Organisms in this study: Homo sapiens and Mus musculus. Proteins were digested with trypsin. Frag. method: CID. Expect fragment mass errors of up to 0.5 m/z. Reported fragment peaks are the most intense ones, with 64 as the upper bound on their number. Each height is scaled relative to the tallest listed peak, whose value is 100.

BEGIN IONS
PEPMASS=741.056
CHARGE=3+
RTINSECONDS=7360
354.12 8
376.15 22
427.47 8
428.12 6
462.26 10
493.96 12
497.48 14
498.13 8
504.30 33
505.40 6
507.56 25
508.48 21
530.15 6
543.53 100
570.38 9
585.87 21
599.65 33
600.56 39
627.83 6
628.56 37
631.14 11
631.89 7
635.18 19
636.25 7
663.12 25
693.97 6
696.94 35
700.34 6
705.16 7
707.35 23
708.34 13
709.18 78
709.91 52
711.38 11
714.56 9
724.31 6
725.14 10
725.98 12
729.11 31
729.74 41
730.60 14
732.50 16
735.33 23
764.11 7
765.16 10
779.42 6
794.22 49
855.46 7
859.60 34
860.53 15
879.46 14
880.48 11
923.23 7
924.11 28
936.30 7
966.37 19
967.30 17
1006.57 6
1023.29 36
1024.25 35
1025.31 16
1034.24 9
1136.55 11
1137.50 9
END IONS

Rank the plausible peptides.
#1 [+229.1629]-QVLHFC[+57.0215]ALGSDEMQK[+229.1629] (very strong, 99%)

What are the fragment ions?
m/z 376.15: y1 +K[+229.1629]
m/z 504.30: y2 +Q
m/z 635.18: y3 +M
m/z 879.46: y5 +DE
m/z 966.37: y6 +S
m/z 1023.29: y7 +G
m/z 1136.55: y8 +L
m/z 570.38: b3 +[+229.1629]-QVL
m/z 707.35: b4 +H
m/z 354.12: b4²⁺
m/z 543.53: b7²⁺ +FC[+57.0215]A
m/z 599.65: b8²⁺ +L
m/z 628.56: b9²⁺ +G
m/z 729.74: b11²⁺ +SD
m/z 794.22: b12²⁺ +E
m/z 859.60: b13²⁺ +M
m/z 735.33: precursor-H2O³⁺
m/z 505.40: y2 isotope
m/z 636.25: y3 isotope
m/z 708.34: b4 isotope
m/z 1137.50: y8 isotope

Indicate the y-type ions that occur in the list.
y1, y2, y3, y5, y6, y7 and y8.